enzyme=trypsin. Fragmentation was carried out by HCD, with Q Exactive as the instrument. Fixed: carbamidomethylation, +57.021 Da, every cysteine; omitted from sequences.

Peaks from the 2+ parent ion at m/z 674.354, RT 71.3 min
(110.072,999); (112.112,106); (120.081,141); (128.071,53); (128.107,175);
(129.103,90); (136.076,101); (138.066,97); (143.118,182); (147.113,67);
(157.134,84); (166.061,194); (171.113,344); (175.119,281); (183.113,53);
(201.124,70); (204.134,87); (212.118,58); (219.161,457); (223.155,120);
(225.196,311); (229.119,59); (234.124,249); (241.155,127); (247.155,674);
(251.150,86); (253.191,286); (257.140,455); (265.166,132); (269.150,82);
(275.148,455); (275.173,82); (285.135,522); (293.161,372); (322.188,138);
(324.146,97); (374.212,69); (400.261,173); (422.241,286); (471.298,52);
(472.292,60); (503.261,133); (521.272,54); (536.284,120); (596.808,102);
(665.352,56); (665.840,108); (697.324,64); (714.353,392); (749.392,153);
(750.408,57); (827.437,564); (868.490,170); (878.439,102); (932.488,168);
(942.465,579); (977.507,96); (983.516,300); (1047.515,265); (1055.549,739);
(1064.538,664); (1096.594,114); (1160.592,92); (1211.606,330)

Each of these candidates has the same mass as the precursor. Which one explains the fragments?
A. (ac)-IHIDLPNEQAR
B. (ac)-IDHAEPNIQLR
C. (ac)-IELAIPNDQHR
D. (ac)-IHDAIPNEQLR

A
Matching b and y ions: 10 for A, 2 for B, 2 for C and 4 for D.

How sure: strong, 85%
Peak identities: immonium H = 110.07, y9 = 1055.55, y8 = 942.47, y7 = 827.44, b2-H2O = 275.15, y6 = 714.35, b2 = 293.16, y1 = 175.12, a1 = 128.11, y4 = 503.26, a2 = 265.17, p-NH3++ = 665.84, y10++ = 596.81, y3 = 374.21, y6-NH3 = 697.32, p-H2O++ = 665.35, b4 = 521.27